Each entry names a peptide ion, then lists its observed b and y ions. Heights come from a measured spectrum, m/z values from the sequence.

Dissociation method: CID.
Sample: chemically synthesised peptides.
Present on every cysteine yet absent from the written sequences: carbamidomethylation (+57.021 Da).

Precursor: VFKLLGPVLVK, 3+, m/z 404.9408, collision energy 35
147.113 3 y1
246.181 2 y2
247.144 11 b2
278.197 27 y5++
301.207 5 b5++
306.708 17 y6++
329.718 4 b6++
359.265 11 y3
363.250 2 y7++
375.239 2 b3
378.244 4 b7++
427.779 3 b8++
458.334 9 y4
483.839 70 y9++
484.321 53 b9++
488.323 3 b4
533.855 2 b10++
555.386 11 y5
557.373 100 y10++
601.407 6 b5
612.408 15 y6
658.429 8 b6
725.492 4 y7
838.576 7 y8
967.634 1 b9

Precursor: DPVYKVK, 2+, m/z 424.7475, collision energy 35
147.113 1 y1
213.087 3 b2
246.181 1 y2
312.155 6 b3
318.708 5 y5++
367.234 100 y6++
374.276 3 y3
475.219 2 b4
537.340 20 y4
636.408 8 y5
702.382 3 b6

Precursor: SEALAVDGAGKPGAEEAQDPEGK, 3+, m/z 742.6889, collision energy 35
217.082 2 b2
288.119 9 b3
372.680 5 y7++
401.203 6 b4
430.230 16 y4
472.240 12 b5
501.722 1 y9++
545.257 5 y5
571.309 18 b6
614.278 69 y12++
673.315 7 y6
677.336 4 b15++
678.326 12 y13++
686.336 13 b7
706.836 59 y14++
770.866 55 y16++
777.376 4 b17++
814.394 17 b9
828.379 100 y17++
841.405 6 b18++
871.416 8 b10
873.395 7 y8
877.913 78 y18++
898.919 11 b19++
913.432 66 y19++
969.974 18 y20++
999.511 26 b11
1002.437 5 y9
1005.492 27 y21++
1011.966 2 b21++
1040.477 1 b22++
1227.549 8 y12

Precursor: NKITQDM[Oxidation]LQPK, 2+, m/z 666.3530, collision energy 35
243.145 66 b2
244.166 14 y2
293.171 2 b5++
316.675 1 y5++
356.229 90 b3
372.224 2 y3
374.189 4 y6++
424.203 4 b7++
438.218 2 y7++
457.277 50 b4
480.745 1 b8++
485.308 5 y4
488.742 7 y8++
544.774 15 b9++
545.284 10 y9++
585.336 6 b5
593.300 7 b10++
609.332 100 y10++
632.344 7 y5
700.362 6 b6
747.371 3 y6
847.398 3 b7
875.429 68 y7
976.477 39 y8
1088.541 78 b9
1089.561 27 y9
1185.593 3 b10

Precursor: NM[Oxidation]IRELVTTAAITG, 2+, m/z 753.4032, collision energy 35
290.171 2 y3
361.208 2 y4
432.245 1 y5
531.271 2 b4
533.293 3 y6
537.784 1 b9++
573.303 17 b10++
608.821 79 b11++
634.341 8 y7
660.313 4 b5
665.363 55 b12++
715.887 100 b13++
733.409 2 y8
773.397 4 b6
872.466 16 b7
973.514 6 b8
1074.561 5 b9
1145.598 9 b10
1216.635 13 b11
1329.719 2 b12

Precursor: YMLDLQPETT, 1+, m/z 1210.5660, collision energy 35
408.195 2 b3
447.209 14 y4
523.222 17 b4
575.267 11 y5
636.306 15 b5
688.351 5 y6
764.365 100 b6
803.378 1 y7
861.417 2 b7
916.462 6 y8
990.460 12 b8
1091.508 32 b9

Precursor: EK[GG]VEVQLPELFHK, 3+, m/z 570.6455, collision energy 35
272.666 1 y4++
284.172 2 y2
350.187 3 b5++
372.188 1 b2
385.713 63 y6++
414.217 4 b6++
431.240 4 y3
442.255 15 y7++
470.759 4 b7++
471.256 3 b3
506.285 5 y8++
544.324 4 y4
555.819 6 y9++
600.299 2 b4
620.340 6 y10++
669.874 16 y11++
673.367 3 y5
699.367 2 b5
713.882 3 b11++
770.420 100 y6
782.412 5 b12++
790.943 3 y12++
827.426 9 b6
883.504 11 y7
940.510 6 b7

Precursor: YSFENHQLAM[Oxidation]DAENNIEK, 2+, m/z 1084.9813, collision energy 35
389.239 6 y3
503.282 12 y4
527.214 4 b4
545.751 2 b9++
617.325 33 y5
619.269 2 b10++
632.298 2 y11++
641.257 4 b5
676.782 2 b11++
696.327 1 y12++
712.301 3 b12++
746.368 18 y6
764.857 10 y13++
776.822 3 b13++
778.315 37 b6
817.405 100 y7
821.878 28 y14++
833.844 5 b14++
886.399 6 y15++
890.865 17 b15++
906.374 62 b7
932.432 36 y8
947.407 29 b16++
959.934 39 y16++
1003.450 39 y17++
1011.929 24 b17++
1019.458 77 b8
1090.495 20 b9
1150.505 68 y10
1237.531 21 b10
1263.589 63 y11
1352.558 75 b11
1391.647 29 y12
1423.595 16 b12
1528.706 22 y13
1552.637 33 b13
1642.749 6 y14
1666.680 9 b14
1780.723 9 b15
1893.807 15 b16

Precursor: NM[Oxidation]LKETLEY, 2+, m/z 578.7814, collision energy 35
182.081 16 y1
262.086 11 b2
311.124 11 y2
316.657 2 b5++
375.170 8 b3
424.208 11 y3
448.242 2 y7++
488.244 100 b8++
503.265 3 b4
521.760 3 y8++
525.255 3 y4
632.307 4 b5
654.298 3 y5
733.355 9 b6
782.393 11 y6
846.439 49 b7
895.477 21 y7
975.482 43 b8

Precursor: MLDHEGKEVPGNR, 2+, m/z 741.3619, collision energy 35
346.183 3 y3
443.236 94 y4
493.257 3 y9++
497.218 8 b4
542.305 37 y5
561.786 100 y10++
619.300 26 y11++
626.260 40 b5
654.306 2 b12++
671.347 33 y6
675.842 7 y12++
683.282 9 b6
799.442 10 y7
811.377 16 b7
856.464 72 y8
940.419 11 b8
985.506 33 y9
1039.488 72 b9
1122.565 5 y10
1136.541 2 b10
1237.592 5 y11
1307.605 4 b12